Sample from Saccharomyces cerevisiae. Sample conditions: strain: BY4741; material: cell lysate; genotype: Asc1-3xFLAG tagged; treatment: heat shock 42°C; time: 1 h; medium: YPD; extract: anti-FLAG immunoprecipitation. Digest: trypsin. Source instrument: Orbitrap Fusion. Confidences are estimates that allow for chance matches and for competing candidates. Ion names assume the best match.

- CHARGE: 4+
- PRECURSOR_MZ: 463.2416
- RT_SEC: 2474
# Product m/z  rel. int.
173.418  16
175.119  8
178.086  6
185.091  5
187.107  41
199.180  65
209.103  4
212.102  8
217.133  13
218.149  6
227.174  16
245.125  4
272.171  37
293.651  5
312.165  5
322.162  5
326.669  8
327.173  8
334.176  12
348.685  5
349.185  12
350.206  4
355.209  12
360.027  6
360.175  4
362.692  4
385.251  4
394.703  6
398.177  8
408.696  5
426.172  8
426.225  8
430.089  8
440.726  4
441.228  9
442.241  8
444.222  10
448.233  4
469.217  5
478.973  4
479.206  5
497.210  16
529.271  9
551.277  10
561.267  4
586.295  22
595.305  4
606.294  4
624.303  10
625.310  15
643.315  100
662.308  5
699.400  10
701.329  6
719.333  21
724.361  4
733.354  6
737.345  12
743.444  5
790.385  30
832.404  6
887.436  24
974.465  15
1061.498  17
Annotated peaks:
185.091 → internal-SP
199.180 → a2
209.103 → internal-HA
218.149 → y2
227.174 → b2
293.651 → y6(2+)
322.162 → y7(2+)
334.176 → internal-FK[+58.0055]
355.209 → y3
442.241 → y4
444.222 → y9(2+)
529.271 → y5
586.295 → y6
624.303 → y12(2+)
625.310 → y7-18
643.315 → y7
724.361 → y14-18(2+)
733.354 → y14(2+)
790.385 → y8
887.436 → y9
974.465 → y10
1061.498 → y11
Plausible peptides: {"LLGTAFK[+58.0055]SSPFGGSSHAK": "leaning"}